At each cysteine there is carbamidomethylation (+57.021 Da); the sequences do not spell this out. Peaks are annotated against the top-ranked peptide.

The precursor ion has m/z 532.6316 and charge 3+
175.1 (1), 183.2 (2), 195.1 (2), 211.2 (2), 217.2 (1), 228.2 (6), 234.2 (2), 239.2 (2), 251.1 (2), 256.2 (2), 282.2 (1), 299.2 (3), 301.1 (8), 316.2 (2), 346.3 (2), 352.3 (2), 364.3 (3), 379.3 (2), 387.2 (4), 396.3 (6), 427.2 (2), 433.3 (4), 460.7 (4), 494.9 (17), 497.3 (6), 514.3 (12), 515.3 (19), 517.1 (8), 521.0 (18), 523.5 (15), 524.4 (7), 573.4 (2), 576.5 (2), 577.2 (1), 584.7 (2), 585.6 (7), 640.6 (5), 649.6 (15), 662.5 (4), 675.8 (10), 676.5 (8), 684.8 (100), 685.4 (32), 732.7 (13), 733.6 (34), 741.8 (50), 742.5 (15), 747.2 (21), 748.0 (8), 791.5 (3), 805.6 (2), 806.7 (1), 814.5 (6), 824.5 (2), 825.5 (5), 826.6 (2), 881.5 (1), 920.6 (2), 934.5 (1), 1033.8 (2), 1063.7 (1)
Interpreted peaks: 662.5 y5, 791.5 y6 +E, 396.3 y6^2, 460.7 y7^2 +E, 585.6 y9^2 +K[Label:13C(6)15N(2)]L, 649.6 y10^2 +Q, 684.8 y11^2 +A, 741.8 y12^2 +N, 494.9 y12^3, 228.2 b2 +LN, 299.2 b3 +A, 427.2 b4 +Q, 805.6 b7 +K[Label:13C(6)15N(2)]LE, 934.5 b8 +E, 515.3 y4-H2O, 675.8 y11-H2O^2, 211.2 b2-NH3, 523.5 b9-H2O^2, 806.7 b7 iso1
Top candidate: LNAQK[Label:13C(6)15N(2)]LEEENK[Label:13C(6)15N(2)]QK[Label:13C(6)15N(2)], very strong, 99%
Chemical formula: C48[13C]18H114N14[15N]6O24 | Calculated monoisotopic mass: 1594.8741 Da | Precursor error: -0.7 ppm | Intensity explained: 51% | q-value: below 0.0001 | Taxon: Staphylococcus aureus | Precursor neutral mass: 1594.873 Da | Residues whose order the peaks leave open: K5-L6, E9-K13

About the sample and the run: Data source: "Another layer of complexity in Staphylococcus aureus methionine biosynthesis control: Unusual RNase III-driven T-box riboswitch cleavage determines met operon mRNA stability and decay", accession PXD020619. Organism: Staphylococcus aureus subsp. aureus str. Newman. Sample conditions: strain: Newman; material: cells; medium: chemically defined medium without methionine; treatment: methionine addition after methionine deprivation; dose: 10 mM methionine. The proteins had been digested by trypsin. Low-resolution MS/MS; allow 0.5 m/z on fragment masses.